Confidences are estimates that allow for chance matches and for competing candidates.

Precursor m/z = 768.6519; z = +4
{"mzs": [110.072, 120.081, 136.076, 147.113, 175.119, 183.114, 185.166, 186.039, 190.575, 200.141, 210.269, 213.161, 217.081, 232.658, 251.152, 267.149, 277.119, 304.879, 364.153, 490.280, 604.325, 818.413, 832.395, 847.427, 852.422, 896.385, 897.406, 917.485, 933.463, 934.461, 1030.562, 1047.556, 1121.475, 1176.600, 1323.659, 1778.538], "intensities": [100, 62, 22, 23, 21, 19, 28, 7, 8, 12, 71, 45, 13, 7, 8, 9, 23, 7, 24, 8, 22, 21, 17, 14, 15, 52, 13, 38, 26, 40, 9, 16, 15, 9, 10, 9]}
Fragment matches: 110.072 [imm H]; 917.485 [y8]; 136.076 [imm Y]; 604.325 [y5]; 175.119 [y1]; 818.413 [y7]; 1121.475 [b10]; 1030.562 [y9]
Best candidate: AEQYRTEAGDHLLIAVHHLVVDGVSWR (confidence 60%)
Neutral mass: 3070.578 Da

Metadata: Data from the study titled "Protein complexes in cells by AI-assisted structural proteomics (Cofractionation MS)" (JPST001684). Source organism: Bacillus subtilis subsp. subtilis str. 168. Conditions of this sample: strain: 168. Digested with trypsin. Mass spectrometer: Q Exactive.